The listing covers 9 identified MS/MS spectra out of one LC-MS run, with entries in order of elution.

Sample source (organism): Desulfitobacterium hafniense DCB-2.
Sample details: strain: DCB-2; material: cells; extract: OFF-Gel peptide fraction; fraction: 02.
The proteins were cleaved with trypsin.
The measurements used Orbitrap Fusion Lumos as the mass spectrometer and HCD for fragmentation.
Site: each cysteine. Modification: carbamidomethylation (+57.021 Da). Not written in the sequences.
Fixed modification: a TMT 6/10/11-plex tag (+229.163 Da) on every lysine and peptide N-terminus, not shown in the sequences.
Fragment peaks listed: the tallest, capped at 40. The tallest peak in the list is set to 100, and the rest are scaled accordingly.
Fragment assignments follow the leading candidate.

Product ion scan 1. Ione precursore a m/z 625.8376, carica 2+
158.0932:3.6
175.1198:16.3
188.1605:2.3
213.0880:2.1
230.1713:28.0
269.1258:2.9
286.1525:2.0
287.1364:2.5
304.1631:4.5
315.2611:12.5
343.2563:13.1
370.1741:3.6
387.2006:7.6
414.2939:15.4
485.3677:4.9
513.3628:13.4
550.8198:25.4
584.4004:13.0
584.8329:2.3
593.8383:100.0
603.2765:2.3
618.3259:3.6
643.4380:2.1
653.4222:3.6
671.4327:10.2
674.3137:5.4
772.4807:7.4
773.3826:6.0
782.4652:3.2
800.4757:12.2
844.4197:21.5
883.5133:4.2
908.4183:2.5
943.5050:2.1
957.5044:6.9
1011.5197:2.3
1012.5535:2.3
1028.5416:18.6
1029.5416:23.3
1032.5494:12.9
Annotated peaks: 175.1198 is y(1) +R | 304.1631 is y(2) +E | 908.4183 is y(8) | 343.2563 is b(1) +I | 414.2939 is b(2) +A | 513.3628 is b(3) +V | 584.4004 is b(4) +A | 671.4327 is b(5) +S | 800.4757 is b(6) +E | 158.0932 is y(1)-NH3 | 286.1525 is y(2)-H2O | 287.1364 is y(2)-NH3 | 387.2006 is y(3)-CH4SO | 603.2765 is y(5)-CH4SO | 674.3137 is y(6)-CH4SO | 773.3826 is y(7)-CH4SO | 844.4197 is y(8)-CH4SO | 653.4222 is b(5)-H2O | 782.4652 is b(6)-H2O | 883.5133 is b(7)-CH4SO | 1012.5535 is b(8)-CH4SO | 315.2611 is a(1) | 485.3677 is a(3) | 643.4380 is a(5) | 772.4807 is a(6) | 593.8383 is precursor-CH4SO++ | 230.1713 is whole tag
Best hit: IAVASEM[Oxidation]ER
Reliability: 0.99
Calculated mass: 1249.6539 Da
Source protein: Dinitrogenase iron-molybdenum cofactor biosynthesis protein (Dhaf_1986, B8FRB1)
Position in protein: 4-12

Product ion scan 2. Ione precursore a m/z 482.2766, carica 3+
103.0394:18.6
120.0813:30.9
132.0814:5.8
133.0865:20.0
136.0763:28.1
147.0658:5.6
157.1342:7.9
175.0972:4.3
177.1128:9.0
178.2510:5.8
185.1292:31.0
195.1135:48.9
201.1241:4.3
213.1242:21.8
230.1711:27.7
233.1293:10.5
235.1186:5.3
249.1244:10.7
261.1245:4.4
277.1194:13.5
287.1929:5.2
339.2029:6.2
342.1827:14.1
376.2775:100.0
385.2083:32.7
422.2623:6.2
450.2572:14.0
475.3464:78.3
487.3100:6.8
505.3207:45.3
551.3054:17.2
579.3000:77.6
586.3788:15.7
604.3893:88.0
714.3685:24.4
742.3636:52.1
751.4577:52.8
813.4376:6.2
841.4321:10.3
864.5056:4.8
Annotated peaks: 376.2775 is y(1) +K | 505.3207 is y(2) +E | 604.3893 is y(3) +V | 287.1929 is b(1) +G | 450.2572 is b(2) +Y | 579.3000 is b(3) +E | 742.3636 is b(4) +Y | 841.4321 is b(5) +V | 487.3100 is y(2)-H2O | 586.3788 is y(3)-H2O | 422.2623 is a(2) | 551.3054 is a(3) | 714.3685 is a(4) | 813.4376 is a(5) | 136.0763 is imm. Y | 230.1711 is whole tag
Best hit: GYEYVVEK
Reliability: 0.99
Calculated mass: 1443.8015 Da
Source protein: UDP-N-acetylglucosamine 1-carboxyvinyltransferase (murA, B8FZ31)
Position in protein: 397-404

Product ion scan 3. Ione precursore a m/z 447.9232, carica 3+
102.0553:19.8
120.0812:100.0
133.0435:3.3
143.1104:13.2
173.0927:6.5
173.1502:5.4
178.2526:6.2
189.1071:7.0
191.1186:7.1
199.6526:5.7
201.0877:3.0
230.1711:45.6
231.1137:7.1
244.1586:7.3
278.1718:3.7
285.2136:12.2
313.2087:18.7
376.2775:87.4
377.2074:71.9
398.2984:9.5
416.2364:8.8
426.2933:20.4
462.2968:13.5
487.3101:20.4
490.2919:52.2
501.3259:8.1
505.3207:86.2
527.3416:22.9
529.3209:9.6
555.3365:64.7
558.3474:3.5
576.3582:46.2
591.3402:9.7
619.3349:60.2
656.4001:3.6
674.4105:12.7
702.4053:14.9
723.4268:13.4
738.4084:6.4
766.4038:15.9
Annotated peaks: 376.2775 is y(1) +K | 505.3207 is y(2) +E | 576.3582 is y(3) +A | 723.4268 is y(4) +F | 377.2074 is b(1) +M[Oxidation] | 490.2919 is b(2) +L | 619.3349 is b(3) +E | 766.4038 is b(4) +F | 487.3101 is y(2)-H2O | 244.1586 is y(2)-H2O++ | 558.3474 is y(3)-H2O | 426.2933 is b(2)-CH4SO | 555.3365 is b(3)-CH4SO | 702.4053 is b(4)-CH4SO | 462.2968 is a(2) | 591.3402 is a(3) | 738.4084 is a(4) | 173.0927 is int(AE-CO) | 201.0877 is int(AE) | 102.0553 is imm. E | 120.0812 is imm. F | 230.1711 is whole tag
Best hit: M[Oxidation]LEFAEK
Reliability: 0.99
Calculated mass: 1340.7416 Da
Source protein: 4Fe-4S ferredoxin-type domain-containing protein (Dhaf_3088, B8G050)
Position in protein: 1-7

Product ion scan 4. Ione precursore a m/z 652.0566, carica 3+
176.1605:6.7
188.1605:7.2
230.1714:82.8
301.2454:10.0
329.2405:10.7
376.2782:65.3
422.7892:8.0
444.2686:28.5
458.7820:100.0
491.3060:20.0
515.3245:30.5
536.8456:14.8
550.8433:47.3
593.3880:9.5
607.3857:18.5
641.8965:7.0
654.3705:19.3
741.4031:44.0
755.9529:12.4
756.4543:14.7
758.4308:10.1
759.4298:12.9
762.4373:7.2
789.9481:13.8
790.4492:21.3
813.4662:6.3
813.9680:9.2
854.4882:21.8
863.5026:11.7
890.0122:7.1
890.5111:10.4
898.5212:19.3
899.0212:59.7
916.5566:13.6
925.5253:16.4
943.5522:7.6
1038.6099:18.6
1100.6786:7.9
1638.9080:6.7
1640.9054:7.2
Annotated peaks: 376.2782 is y(1) +K | 491.3060 is y(2) +D | 654.3705 is y(3) +Y | 741.4031 is y(4) +S | 854.4882 is y(5) +L | 925.5253 is y(6) +A | 1038.6099 is y(7) +L | 755.9529 is y(9)++ +KD | 813.4662 is y(10)++ +D | 329.2405 is b(1) +V | 444.2686 is b(2) +D | 916.5566 is b(4) +KD | 458.7820 is b(4)++ | 515.3245 is b(5)++ +L | 1100.6786 is b(6) +A | 550.8433 is b(6)++ | 607.3857 is b(7)++ +L | 789.9481 is b(10)++ +SYD | 641.8965 is b(8)-H2O++ | 301.2454 is a(1) | 230.1714 is whole tag | 756.4543 is y(9)++ isotope | 790.4492 is b(10)++ isotope | 813.9680 is y(10)++ isotope
Best hit: VDKDLALSYDK
Reliability: 0.99
Calculated mass: 1953.1391 Da
Source protein: YicC family protein (Dhaf_3896, B8FSC4)
Position in protein: 76-86

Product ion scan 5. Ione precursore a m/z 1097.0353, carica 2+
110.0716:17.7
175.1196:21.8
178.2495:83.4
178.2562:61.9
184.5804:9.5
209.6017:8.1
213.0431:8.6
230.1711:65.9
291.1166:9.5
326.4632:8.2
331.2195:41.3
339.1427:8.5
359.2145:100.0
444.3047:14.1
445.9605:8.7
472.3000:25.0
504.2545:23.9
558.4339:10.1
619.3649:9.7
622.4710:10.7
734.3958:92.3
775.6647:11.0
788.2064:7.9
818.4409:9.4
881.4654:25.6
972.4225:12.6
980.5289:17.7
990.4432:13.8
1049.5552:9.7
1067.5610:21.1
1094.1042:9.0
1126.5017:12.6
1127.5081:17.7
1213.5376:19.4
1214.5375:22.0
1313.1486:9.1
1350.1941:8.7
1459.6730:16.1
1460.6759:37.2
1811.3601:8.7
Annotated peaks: 175.1196 is y(1) +R | 504.2545 is y(4) +NQS | 1126.5017 is y(9) | 1213.5376 is y(10) +S | 1459.6730 is y(12) +FV | 359.2145 is b(1) +E | 472.3000 is b(2) +I | 619.3649 is b(3) +F | 734.3958 is b(4) +D | 881.4654 is b(5) +F | 980.5289 is b(6) +V | 1067.5610 is b(7) +S | 972.4225 is y(8)-NH3 | 1049.5552 is b(7)-H2O | 331.2195 is a(1) | 444.3047 is a(2) | 339.1427 is int(SHN) | 110.0716 is imm. H | 230.1711 is whole tag | 1214.5375 is y(10) isotope
Best hit: EIFDFVSHNNQENQSR
Reliability: 0.99
Calculated mass: 2192.0449 Da
Source protein: Methyltransferase type 12 (Dhaf_4464, B8FVR5)
Position in protein: 373-388

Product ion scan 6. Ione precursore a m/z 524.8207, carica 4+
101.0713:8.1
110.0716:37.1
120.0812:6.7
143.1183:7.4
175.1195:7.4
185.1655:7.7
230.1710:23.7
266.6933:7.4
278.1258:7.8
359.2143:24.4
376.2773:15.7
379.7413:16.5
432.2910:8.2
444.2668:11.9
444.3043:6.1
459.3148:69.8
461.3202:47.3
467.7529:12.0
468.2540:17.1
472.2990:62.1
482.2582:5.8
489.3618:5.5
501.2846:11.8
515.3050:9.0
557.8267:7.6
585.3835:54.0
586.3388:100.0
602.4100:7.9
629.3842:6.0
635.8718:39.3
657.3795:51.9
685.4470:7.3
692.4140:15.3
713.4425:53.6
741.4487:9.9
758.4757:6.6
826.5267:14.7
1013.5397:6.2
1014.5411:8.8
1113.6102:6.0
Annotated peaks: 175.1195 is y(1) +R | 266.6933 is y(2)++ +K | 758.4757 is y(4) +PE | 379.7413 is y(4)++ | 444.2668 is y(5)++ +E | 501.2846 is y(6)++ +N | 557.8267 is y(7)++ +I | 586.3388 is y(8)++ +G | 635.8718 is y(9)++ +V | 692.4140 is y(10)++ +L | 359.2143 is b(1) +E | 472.2990 is b(2) +L | 585.3835 is b(3) +L | 713.4425 is b(4) +Q | 826.5267 is b(5) +L | 741.4487 is y(4)-NH3 | 444.3043 is a(2) | 685.4470 is a(4) | 101.0713 is imm. Q | 230.1710 is whole tag
Best hit: ELLQLVGINEPEKR
Reliability: 0.99
Calculated mass: 2095.2407 Da
Source protein: Oligopeptide/dipeptide ABC transporter, ATPase subunit (Dhaf_3018, B8FZY0)
Position in protein: 135-148

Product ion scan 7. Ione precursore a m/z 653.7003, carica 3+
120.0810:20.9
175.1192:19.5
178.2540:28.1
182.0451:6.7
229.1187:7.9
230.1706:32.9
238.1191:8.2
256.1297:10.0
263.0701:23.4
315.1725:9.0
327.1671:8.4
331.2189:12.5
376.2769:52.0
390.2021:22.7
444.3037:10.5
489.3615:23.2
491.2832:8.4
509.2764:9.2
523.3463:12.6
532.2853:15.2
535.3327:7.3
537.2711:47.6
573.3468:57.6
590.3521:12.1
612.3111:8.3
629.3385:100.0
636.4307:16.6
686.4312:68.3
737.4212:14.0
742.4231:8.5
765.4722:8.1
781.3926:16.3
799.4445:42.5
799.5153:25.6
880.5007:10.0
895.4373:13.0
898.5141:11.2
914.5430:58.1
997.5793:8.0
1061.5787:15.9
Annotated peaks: 175.1192 is y(1) +R | 532.2853 is y(5) | 629.3385 is y(6) +P | 315.1725 is y(6)++ | 742.4231 is y(7) +I | 799.4445 is y(8) +G | 898.5141 is y(9) +V | 331.2189 is b(1) +T | 444.3037 is b(2) +I | 573.3468 is b(3) +E | 686.4312 is b(4) +L | 799.5153 is b(5) +L | 914.5430 is b(6) +D | 1061.5787 is b(7) +M[Oxidation] | 612.3111 is y(6)-NH3 | 880.5007 is y(9)-H2O | 997.5793 is b(7)-CH4SO | 229.1187 is int(LD) | 238.1191 is int(PSA-H2O) | 256.1297 is int(PSA) | 263.0701 is int(DM[Oxidation]) | 327.1671 is int(PSAA) | 230.1706 is whole tag
Best hit: TIELLDM[Oxidation]VGIPSAAQR
Reliability: 0.99
Calculated mass: 1958.0710 Da
Source protein: Oligopeptide/dipeptide ABC transporter, ATPase subunit (Dhaf_0456, B8G200)
Position in protein: 130-145

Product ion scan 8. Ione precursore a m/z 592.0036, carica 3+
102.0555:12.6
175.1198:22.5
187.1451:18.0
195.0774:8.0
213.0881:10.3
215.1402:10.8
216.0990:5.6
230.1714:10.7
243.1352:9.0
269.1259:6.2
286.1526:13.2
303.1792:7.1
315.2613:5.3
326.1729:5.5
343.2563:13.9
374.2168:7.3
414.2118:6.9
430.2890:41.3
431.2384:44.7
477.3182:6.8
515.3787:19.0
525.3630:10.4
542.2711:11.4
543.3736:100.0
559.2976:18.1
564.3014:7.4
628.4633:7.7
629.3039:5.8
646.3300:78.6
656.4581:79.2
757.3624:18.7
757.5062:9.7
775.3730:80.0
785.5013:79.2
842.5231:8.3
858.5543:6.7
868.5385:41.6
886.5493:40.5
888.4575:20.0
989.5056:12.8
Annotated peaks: 175.1198 is y(1) +R | 303.1792 is y(2) +Q | 374.2168 is y(3) +A | 431.2384 is y(4) +G | 559.2976 is y(5) +Q | 646.3300 is y(6) +S | 775.3730 is y(7) +E | 888.4575 is y(8) +L | 989.5056 is y(9) +T | 343.2563 is b(1) +L | 430.2890 is b(2) +S | 543.3736 is b(3) +L | 656.4581 is b(4) +L | 785.5013 is b(5) +E | 886.5493 is b(6) +T | 286.1526 is y(2)-NH3 | 414.2118 is y(4)-NH3 | 542.2711 is y(5)-NH3 | 629.3039 is y(6)-NH3 | 757.3624 is y(7)-H2O | 525.3630 is b(3)-H2O | 868.5385 is b(6)-H2O | 315.2613 is a(1) | 515.3787 is a(3) | 628.4633 is a(4) | 757.5062 is a(5) | 858.5543 is a(6) | 187.1451 is int(TL-CO) | 215.1402 is int(TL) | 216.0990 is int(SQ) | 243.1352 is int(LE) | 102.0555 is imm. E | 230.1714 is whole tag
Best hit: LSLLETLESQGAQR
Reliability: 0.99
Calculated mass: 1772.9835 Da
Source protein: Pyridoxal phosphate homeostasis protein (Dhaf_4047, B8FT41)
Position in protein: 101-114

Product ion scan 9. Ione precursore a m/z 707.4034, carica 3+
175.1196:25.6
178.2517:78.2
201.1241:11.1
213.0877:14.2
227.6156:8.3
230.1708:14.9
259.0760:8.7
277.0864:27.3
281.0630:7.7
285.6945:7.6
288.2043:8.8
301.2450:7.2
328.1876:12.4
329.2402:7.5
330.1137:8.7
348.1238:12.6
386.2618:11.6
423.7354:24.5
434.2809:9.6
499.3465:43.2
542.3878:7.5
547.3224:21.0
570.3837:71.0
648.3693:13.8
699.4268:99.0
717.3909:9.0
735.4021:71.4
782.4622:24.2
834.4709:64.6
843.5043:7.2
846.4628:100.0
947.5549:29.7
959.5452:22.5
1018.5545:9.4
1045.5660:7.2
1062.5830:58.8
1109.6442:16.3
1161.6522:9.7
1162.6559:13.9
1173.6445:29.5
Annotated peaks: 175.1196 is y(1) +R | 288.2043 is y(2) +L | 547.3224 is y(5) +GTT | 648.3693 is y(6) +T | 735.4021 is y(7) +S | 834.4709 is y(8) +V | 947.5549 is y(9) +I | 1062.5830 is y(10) +D | 1161.6522 is y(11) +V | 329.2402 is b(1) +V | 386.2618 is b(2) +G | 499.3465 is b(3) +L | 570.3837 is b(4) +A | 699.4268 is b(5) +E | 846.4628 is b(6) +M[Oxidation] | 959.5452 is b(7) +I | 1173.6445 is b(9) +VD | 717.3909 is y(7)-H2O | 1045.5660 is y(10)-NH3 | 782.4622 is b(6)-CH4SO | 1109.6442 is b(9)-CH4SO | 301.2450 is a(1) | 542.3878 is a(4) | 259.0760 is int(EM[Oxidation]-H2O) | 277.0864 is int(EM[Oxidation]) | 328.1876 is int(IVD) | 330.1137 is int(AEM[Oxidation]-H2O) | 348.1238 is int(AEM[Oxidation]) | 230.1708 is whole tag | 1162.6559 is y(11) isotope
Best hit: VGLAEM[Oxidation]IVDIVSTGTTLR
Reliability: 0.99
Calculated mass: 2119.1761 Da
Source protein: ATP phosphoribosyltransferase (hisG, B8FP18)
Position in protein: 160-177